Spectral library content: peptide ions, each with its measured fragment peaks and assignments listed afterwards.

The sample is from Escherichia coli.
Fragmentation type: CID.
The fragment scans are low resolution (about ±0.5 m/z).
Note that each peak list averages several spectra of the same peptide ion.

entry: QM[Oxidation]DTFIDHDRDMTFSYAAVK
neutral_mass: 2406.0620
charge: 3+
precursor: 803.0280
mz: [457.30, 475.20, 604.30, 608.30, 638.30, 639.50, 645.00, 655.50, 673.10, 673.80, 685.70, 687.60, 691.90, 702.60, 711.40, 715.50, 752.60, 753.50, 762.50, 764.50, 768.10, 770.30, 771.10, 772.00, 776.10, 777.20, 828.70, 829.60, 849.30, 850.40, 851.40, 876.30, 885.10, 886.10, 911.10, 920.60, 958.50, 959.70, 961.10, 993.20, 1001.70, 1002.80, 1005.10, 1006.20, 1009.30, 1010.20, 1017.40, 1028.70, 1037.20, 1038.10, 1039.00, 1040.60, 1041.50, 1063.60, 1066.80, 1067.50, 1072.70, 1073.60, 1074.40, 1091.70, 1112.90, 1122.20, 1123.20, 1131.50]
ab: [35, 33, 29, 40, 33, 49, 132, 28, 114, 54, 27, 63, 84, 48, 33, 47, 38, 27, 27, 28, 25, 175, 395, 96, 999, 274, 216, 45, 99, 72, 29, 29, 148, 95, 52, 52, 96, 58, 27, 31, 45, 29, 36, 37, 100, 34, 53, 29, 73, 104, 32, 52, 77, 31, 133, 73, 146, 176, 29, 26, 26, 64, 59, 29]
label: [null, null, null, null, null, null, "y11++", null, "y17+++", null, null, null, null, null, null, null, null, null, null, null, null, null, "y13++", null, null, null, "y14++", null, "b7-H2O", null, null, null, "y15++", null, null, null, "y16++", null, null, null, null, null, null, null, "y17++", null, "y9", null, null, null, null, null, null, null, "y18++", null, "b18-H2O++", null, null, null, null, null, null, null]
Estimated probability: 0.99